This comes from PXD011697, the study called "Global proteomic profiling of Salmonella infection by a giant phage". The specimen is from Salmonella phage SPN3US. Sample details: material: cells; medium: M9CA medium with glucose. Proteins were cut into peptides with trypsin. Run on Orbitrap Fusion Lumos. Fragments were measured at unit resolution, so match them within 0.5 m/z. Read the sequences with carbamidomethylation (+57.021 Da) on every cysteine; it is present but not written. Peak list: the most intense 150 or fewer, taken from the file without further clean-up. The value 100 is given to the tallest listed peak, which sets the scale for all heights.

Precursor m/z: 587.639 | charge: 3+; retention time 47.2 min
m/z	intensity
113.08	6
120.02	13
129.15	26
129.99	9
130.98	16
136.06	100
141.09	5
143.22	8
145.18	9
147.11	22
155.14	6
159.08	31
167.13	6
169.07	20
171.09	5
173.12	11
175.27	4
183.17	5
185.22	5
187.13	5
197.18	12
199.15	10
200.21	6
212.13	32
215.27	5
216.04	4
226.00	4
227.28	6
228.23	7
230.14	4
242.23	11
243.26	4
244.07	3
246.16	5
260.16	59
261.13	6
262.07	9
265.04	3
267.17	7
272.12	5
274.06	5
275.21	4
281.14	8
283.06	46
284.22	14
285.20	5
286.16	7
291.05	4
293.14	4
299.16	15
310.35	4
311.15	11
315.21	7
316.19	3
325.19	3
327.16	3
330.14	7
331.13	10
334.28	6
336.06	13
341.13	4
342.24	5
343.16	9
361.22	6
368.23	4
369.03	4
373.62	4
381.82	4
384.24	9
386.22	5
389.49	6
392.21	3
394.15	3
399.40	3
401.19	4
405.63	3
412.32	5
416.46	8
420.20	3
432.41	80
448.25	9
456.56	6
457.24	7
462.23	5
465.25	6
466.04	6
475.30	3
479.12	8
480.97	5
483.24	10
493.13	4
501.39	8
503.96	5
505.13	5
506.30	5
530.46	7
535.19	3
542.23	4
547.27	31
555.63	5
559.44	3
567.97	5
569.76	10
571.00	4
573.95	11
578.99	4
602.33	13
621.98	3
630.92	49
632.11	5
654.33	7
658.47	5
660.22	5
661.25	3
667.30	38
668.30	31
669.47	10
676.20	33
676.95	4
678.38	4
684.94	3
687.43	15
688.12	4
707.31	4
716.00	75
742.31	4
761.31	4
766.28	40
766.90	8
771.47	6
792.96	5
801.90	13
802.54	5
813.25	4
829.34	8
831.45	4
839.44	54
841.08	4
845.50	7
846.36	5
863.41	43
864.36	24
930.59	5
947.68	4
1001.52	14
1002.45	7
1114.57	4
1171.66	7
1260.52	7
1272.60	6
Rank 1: ASATGLGGTDQK[Methyl]IDGDLK
Estimated probability: 0.85
Cleavages seen: 13 of 17 | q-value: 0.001 | Measured neutral mass: 1759.895 Da | Residues the ladder does not order: A1-S2, T9-D10, K12-I13, G15-D16
Explained peaks: y1-H2O = 129.15, b2-H2O = 141.09, y1 = 147.11, b2 = 159.08, b3-H2O = 212.13, b3 = 230.14, y2-H2O = 242.23, y2 = 260.16, b4 = 331.13, b10^2 = 416.46, y4 = 432.41, b6-H2O = 483.24, y5 = 547.27, y10^2 = 573.95, y11^2 = 602.33, y12^2 = 630.92, y13^2 = 687.43, y14^2 = 716.00, y15^2 = 766.28, y16^2 = 801.90, y7 = 802.54, b10 = 831.45, y8 = 930.59